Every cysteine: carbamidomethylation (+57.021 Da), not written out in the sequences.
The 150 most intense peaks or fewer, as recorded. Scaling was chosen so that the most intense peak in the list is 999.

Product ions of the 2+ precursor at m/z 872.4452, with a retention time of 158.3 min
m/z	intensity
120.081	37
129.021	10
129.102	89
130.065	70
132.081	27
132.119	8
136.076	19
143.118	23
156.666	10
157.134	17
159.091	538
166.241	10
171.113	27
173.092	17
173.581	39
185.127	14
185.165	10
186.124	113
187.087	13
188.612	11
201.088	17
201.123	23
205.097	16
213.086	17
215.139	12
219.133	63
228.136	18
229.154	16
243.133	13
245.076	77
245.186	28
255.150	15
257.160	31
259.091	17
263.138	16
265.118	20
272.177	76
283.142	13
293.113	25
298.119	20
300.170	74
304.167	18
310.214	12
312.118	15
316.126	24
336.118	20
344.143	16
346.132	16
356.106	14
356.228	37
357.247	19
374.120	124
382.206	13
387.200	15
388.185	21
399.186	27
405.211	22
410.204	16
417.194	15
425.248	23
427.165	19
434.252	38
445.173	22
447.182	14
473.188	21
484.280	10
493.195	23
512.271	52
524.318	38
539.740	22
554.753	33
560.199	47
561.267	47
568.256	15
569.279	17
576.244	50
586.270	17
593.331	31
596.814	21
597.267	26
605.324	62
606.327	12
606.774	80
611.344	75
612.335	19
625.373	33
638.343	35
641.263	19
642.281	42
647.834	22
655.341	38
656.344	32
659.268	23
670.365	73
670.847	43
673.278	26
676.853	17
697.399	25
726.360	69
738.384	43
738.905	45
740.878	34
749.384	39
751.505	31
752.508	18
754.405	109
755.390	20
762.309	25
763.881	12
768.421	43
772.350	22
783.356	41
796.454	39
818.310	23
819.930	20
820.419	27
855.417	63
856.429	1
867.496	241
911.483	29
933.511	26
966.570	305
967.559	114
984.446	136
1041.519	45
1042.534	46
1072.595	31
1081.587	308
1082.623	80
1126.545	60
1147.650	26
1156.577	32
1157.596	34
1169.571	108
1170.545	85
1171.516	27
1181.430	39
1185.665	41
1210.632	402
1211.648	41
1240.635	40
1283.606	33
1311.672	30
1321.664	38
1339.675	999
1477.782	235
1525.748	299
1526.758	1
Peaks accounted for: 219.133 y2 +LS, 405.211 y3 +W, 171.113 b2 +VA, 228.136 b3 +G, 356.228 b4 +K, 524.318 b6 +PA, 625.373 b7 +T, 754.405 b8 +E, 867.496 b9 +L, 434.252 b9²⁺, 966.570 b10 +V, 1081.587 b11 +D, 1210.632 b12 +E, 1339.675 b13 +E, 1525.748 b14 +W, 819.930 b15²⁺ +L, 201.123 y2-H2O, 387.200 y3-H2O, 425.248 b9-H2O²⁺, 596.814 b12-H2O²⁺, 1321.664 b13-H2O, 143.118 a2, 1311.672 a13, 173.092 internal AT, 186.124 internal GK, 215.139 internal EL-CO, 243.133 internal EL, 245.076 internal DE, 257.160 internal AGK, 259.091 internal EE, 272.177 internal WL-CO, 300.170 internal WL, 344.143 internal VDE, 356.106 internal DEE-H2O, 374.120 internal DEE, 399.186 internal PATE, 445.173 internal EEW, 473.188 internal VDEE, 512.271 internal PATEL, 560.199 internal DEEW, 159.091 Imm-W, 1526.758 b14 M+1
Leading candidate: VAGKPATELVDEEWLS
Estimated confidence: 99%
Calculated monoisotopic mass: 1742.8727 Da; Mass error: +1.8 ppm; Matched intensity: 55%; Specificity: one end was not made by the enzyme; Order taken from the database: V1-A2, P5-A6

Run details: Derived from Schaalia odontolytica. Experimental condition: material: cell wall; medium: brain heart infusion (BHI) broth; time: 24 h growth; extract: mutanolysin-released cell wall proteins. The proteins had been digested by trypsin. Measurements were performed with Orbitrap Fusion as the instrument.